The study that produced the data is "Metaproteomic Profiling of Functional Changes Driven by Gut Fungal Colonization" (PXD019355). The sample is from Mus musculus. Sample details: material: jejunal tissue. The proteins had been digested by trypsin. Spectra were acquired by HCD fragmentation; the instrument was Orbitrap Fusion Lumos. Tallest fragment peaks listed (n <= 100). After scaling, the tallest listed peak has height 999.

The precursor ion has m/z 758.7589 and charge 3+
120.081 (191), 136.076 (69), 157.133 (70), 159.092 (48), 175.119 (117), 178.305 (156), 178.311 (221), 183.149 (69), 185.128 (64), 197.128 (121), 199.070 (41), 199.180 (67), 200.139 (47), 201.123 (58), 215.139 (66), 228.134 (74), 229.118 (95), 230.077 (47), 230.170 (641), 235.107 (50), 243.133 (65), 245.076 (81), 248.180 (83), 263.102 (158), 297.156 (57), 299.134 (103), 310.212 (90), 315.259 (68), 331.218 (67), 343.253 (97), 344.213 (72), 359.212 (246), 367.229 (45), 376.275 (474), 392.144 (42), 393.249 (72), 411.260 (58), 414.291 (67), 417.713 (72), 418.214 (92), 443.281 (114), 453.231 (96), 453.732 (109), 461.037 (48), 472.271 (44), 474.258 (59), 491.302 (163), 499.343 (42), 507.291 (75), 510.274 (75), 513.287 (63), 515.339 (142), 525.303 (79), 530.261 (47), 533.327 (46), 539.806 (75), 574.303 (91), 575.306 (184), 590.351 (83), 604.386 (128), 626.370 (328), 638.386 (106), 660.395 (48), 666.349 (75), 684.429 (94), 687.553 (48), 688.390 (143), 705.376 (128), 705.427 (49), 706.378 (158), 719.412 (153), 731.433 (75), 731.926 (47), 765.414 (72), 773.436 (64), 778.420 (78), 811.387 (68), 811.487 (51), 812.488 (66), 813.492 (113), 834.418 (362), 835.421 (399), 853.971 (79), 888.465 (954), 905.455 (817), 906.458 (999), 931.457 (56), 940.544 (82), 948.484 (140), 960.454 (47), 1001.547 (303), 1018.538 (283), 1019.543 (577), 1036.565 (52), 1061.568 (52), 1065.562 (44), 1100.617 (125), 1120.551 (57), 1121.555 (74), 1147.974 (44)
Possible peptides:
- [TMT6plex]-EPGLFDLVIINDDLDK[TMT6plex] | 99%
Matched intensity: 31%; Cleavages seen: 13 of 15; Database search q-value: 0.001; Observed mass: 2273.255 Da; Order taken from the database: P2-G3, N11-D12
Annotation: [(888.465, "b6"), (230.170, "cleaved tag"), (376.275, "y1"), (626.370, "b4"), (1001.547, "b7"), (359.212, "b1"), (120.081, "immonium F"), (491.302, "y2"), (719.412, "y4"), (948.484, "y6"), (604.386, "y3"), (1100.617, "b8"), (331.218, "a1"), (773.436, "b5"), (513.287, "b3"), (931.457, "y6-NH3"), (1061.568, "y7"), (530.261, "int PGLFD")]